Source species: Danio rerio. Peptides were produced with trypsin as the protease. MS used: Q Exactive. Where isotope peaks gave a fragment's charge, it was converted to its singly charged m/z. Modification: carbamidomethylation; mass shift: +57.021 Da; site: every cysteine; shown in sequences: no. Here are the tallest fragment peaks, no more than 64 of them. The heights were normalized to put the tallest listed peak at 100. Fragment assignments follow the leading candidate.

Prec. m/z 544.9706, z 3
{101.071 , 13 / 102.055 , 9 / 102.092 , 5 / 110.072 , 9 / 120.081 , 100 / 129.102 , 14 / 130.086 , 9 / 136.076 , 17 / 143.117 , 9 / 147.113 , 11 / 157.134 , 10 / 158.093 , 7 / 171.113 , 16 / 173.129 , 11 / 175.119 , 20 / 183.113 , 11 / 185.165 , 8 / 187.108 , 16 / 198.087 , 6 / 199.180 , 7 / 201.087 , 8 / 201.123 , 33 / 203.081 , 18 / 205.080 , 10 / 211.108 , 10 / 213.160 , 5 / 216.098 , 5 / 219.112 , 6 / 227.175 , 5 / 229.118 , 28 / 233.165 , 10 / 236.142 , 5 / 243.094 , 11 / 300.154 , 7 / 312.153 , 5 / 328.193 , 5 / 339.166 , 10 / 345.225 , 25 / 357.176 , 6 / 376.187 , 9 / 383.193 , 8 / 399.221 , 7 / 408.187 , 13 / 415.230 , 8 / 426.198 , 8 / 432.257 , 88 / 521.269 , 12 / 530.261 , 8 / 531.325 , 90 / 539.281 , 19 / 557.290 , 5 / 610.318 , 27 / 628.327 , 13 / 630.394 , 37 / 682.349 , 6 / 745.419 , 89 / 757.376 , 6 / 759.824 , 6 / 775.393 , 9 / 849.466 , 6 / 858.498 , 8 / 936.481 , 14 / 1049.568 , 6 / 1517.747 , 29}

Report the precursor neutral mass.
With 1.00728 as the proton mass, (m/z − 1.00728) × 3 = 1631.890 Da.

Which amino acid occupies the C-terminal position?
Arginine, R.

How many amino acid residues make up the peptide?
15 residues long.

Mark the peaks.
  175.119 y1
  345.225 y3
  432.257 y4
  531.325 y5
  630.394 y6
  745.419 y7
  858.498 y8
  229.118 b2
  357.176 b3
  557.290 b5
  628.327 b6
  775.393 b7
  158.093 y1-NH3
  328.193 y3-NH3
  415.230 y4-NH3
  211.108 b2-H2O
  339.166 b3-H2O
  426.198 b4-H2O
  539.281 b5-H2O
  610.318 b6-H2O
  102.055 a1
  201.123 a2
  143.117 int(GL-CO)
  171.113 int(GL)
  187.108 int(VS)
  198.087 int(QS-H2O)
  216.098 int(QS)
  219.112 int(AF)
  376.187 int(FID)
  101.071 Imm-Q
  120.081 Imm-F

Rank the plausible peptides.
EVQSLAFIDVVSGLR (confidence 99%)

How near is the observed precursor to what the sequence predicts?
Computed m/z 544.9700, giving +1.0 ppm error.

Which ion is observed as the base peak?
The ion observed at m/z 120.081 is Imm-F. It represents the immonium ion of phenylalanine.